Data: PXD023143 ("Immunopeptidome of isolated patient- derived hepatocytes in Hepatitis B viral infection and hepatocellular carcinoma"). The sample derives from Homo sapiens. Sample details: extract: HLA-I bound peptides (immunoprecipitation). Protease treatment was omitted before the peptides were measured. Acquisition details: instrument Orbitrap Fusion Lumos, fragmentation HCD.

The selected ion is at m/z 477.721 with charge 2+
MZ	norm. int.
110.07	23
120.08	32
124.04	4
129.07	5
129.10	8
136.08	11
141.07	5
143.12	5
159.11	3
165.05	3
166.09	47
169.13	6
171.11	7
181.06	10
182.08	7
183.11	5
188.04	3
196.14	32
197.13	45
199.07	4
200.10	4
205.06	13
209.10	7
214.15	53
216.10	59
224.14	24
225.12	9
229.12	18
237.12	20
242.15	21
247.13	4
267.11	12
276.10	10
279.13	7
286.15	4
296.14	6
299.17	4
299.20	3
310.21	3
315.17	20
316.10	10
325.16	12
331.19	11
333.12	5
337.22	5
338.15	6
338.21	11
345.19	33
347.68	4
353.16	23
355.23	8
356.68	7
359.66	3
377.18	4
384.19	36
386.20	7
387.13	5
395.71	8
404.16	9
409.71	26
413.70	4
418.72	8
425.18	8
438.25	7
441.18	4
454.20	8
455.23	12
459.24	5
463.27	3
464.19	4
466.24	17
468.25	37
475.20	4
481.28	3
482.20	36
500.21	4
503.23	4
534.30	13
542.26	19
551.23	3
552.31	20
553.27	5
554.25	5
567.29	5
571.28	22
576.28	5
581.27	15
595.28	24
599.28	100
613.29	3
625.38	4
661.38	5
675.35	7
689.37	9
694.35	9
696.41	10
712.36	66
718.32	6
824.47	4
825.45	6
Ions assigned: 166.09 [y(1)], 237.12 [y(2)], 441.18 [y(4)], 216.10 [b(2)], 315.17 [b(3)], 386.20 [b(4)], 571.28 [b(6)], 718.32 [b(7)], 377.18 [y(4)-CH4SO], 576.28 [y(6)-CH4SO], 675.35 [y(7)-CH4SO], 199.07 [b(2)-NH3], 553.27 [b(6)-H2O], 554.25 [b(6)-NH3], 120.08 [imm F]
Putative peptide: SQVAQGM[+15.9949]AF
Est. probability: 99%
Could also be: none close
Modified residues: oxidation on M7
Theoretical neutral mass: 953.4277 Da
Matched intensity: 18%
Cleavages seen: 7 of 8
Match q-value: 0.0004
Neutral mass: 953.427 Da
Order taken from the database: S1-Q2
Further peaks fit a co-eluting peptide: QLLGSAHEV [z=2] - 242.15 [b(2)], 247.13 [y(2)], 355.23 [b(3)], 384.19 [y(3)], 455.23 [y(4)], 542.26 [y(5)], 599.28 [y(6)], 712.36 [y(7)], 825.45 [y(8)]